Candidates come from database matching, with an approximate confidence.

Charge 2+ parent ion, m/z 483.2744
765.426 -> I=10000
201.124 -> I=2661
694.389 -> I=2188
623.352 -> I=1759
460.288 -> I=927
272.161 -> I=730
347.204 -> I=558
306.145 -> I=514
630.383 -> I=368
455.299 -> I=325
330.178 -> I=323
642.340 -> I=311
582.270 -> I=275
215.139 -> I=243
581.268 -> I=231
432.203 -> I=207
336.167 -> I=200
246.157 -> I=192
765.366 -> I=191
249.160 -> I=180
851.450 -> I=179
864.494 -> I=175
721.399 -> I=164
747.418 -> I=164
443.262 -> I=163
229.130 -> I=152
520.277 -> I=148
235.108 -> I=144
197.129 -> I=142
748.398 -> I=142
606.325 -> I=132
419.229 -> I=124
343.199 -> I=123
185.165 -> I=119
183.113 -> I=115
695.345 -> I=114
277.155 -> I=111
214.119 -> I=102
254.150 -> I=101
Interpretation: TVAAYLTAR
ID confidence: confident
Not ruled out: nothing close
Modifications: none | Mass error: +0.1 ppm | Intensity explained: 88% | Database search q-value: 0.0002 | From protein: Ribonuclease R (rnr, Q8KF23) | Stretches of unproven order: A8-R9
Interpreted peaks:
- 246.157: y2 +AR
- 347.204: y3 +T
- 460.288: y4 +L
- 623.352: y5 +Y
- 694.389: y6 +A
- 765.426: y7 +A
- 864.494: y8 +V
- 201.124: b2 +TV
- 272.161: b3 +A
- 343.199: b4 +A
- 229.130: y2-NH3
- 330.178: y3-NH3
- 443.262: y4-NH3
- 606.325: y5-NH3
- 747.418: y7-H2O
- 748.398: y7-NH3
- 183.113: b2-H2O
- 254.150: b3-H2O
- 197.129: LT-H2O internal
- 215.139: LT internal
- 235.108: AY internal
- 249.160: YL-CO internal
- 277.155: YL internal
- 306.145: AAY internal
- 419.229: AAYL internal

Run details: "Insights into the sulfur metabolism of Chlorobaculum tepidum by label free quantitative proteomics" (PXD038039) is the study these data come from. Organism of origin: Chlorobaculum tepidum TLS. Conditions of this sample: material: extracellular sulfur globules; time: 20 hours post incubation. Enzyme used for proteolysis: trypsin. Which fragmentation method? HCD.